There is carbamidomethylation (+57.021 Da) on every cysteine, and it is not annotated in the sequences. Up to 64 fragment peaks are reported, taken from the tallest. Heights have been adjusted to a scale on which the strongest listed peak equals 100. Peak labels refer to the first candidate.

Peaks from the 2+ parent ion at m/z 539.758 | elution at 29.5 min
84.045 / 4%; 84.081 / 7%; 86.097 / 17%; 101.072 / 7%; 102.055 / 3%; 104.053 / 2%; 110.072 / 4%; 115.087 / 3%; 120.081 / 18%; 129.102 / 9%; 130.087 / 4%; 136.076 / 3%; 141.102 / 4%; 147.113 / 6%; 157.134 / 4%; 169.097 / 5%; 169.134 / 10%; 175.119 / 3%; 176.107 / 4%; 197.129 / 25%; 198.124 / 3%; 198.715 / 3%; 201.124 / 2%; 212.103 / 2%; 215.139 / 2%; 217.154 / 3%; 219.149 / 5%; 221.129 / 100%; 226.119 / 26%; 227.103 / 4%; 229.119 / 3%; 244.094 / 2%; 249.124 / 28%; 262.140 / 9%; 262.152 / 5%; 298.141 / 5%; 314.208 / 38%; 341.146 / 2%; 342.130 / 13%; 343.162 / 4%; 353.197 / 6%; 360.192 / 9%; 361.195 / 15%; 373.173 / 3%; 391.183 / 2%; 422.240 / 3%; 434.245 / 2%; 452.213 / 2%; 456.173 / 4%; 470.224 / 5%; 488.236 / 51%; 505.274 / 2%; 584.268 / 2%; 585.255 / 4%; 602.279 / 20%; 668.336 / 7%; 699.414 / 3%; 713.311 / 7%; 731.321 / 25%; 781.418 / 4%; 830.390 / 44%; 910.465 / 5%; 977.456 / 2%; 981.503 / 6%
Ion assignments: 221.129 [a2], 488.236 [y4], 830.390 [y7], 249.124 [b2], 731.321 [y6], 602.279 [y5], 120.081 [F immonium], 342.130 [PED internal], 262.140 [y2], 129.102 [y1-H2O], 84.081 [K-NH3 immonium], 713.311 [y6-H2O], 147.113 [y1], 470.224 [y4-H2O], 343.162 [VEN internal], 585.255 [y5-NH3], 130.087 [y1-NH3], 84.045 [E-H2O immonium], 456.173 [NPED internal], 227.103 [PE internal], 229.119 [VE internal], 373.173 [y3-H2O], 102.055 [E immonium], 341.146 [ENP internal], 244.094 [EN internal], 977.456 [y8], 201.124 [VE-CO internal], 584.268 [y5-H2O], 391.183 [y3], 212.103 [NP internal]
First choice: TFVENPEDK
Match probability: 99%
Also possible: none
Modifications: none; Explained intensity: 61%; Protein: GAF domain-containing protein (FUT82_07225, A0A0B7GTQ0); Position in protein: 443-451; Neutral mass: 1077.501 Da

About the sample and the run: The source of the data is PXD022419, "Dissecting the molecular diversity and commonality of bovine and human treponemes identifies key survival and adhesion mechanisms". Sample details: organism: Treponema phagedenis; material: cell pellet. The digesting enzyme was trypsin. The data come from Q Exactive.